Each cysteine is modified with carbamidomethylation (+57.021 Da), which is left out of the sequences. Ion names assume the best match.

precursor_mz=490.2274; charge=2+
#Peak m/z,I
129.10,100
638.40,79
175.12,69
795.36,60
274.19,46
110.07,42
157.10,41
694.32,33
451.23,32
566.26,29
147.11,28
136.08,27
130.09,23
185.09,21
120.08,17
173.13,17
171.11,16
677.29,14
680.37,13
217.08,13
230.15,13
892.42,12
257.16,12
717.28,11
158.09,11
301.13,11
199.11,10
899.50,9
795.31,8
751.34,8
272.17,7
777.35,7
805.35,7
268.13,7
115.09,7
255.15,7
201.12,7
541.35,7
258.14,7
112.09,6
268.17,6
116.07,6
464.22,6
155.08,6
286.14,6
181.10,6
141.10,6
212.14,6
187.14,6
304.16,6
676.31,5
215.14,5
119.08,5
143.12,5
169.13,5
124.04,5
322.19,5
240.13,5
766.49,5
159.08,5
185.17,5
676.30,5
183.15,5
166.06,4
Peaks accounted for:
| m/z | ion |
|---|---|
| 175.12 | y(1) +R |
| 304.16 | y(2) +E |
| 451.23 | y(3) +F |
| 566.26 | y(4) +D |
| 694.32 | y(5) +Q |
| 795.36 | y(6) +T |
| 892.42 | y(7) +P |
| 185.09 | b(2) +SP |
| 286.14 | b(3) +T |
| 676.30 | b(6) +QDF |
| 158.09 | y(1)-NH3 |
| 676.31 | y(5)-H2O |
| 677.29 | y(5)-NH3 |
| 777.35 | y(6)-H2O |
| 268.13 | b(3)-H2O |
| 157.10 | a(2) |
| 258.14 | a(3) |
| 112.09 | imm. R-NH3 |
| 120.08 | imm. F |
Likeliest peptide: SPTQDFER
Confidence in the match: 99%
Monoisotopic mass: 978.4407 Da
Intensity explained: 38%
Bonds covered: 7 of 7
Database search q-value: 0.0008
Stretches of unproven order: none

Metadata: The study covers Spodoptera frugiperda and Trichoplusia ni. Recorded for this sample: strain: Sf21; material: cells; extract: tryptic peptides, high pH reversed-phase prefractionated; method: MaxQuant Andromeda peak list, HCD FTMS. Digest: trypsin. These are deconvoluted peaks, so an ion of higher charge, the precursor included, can appear at its 1+ m/z.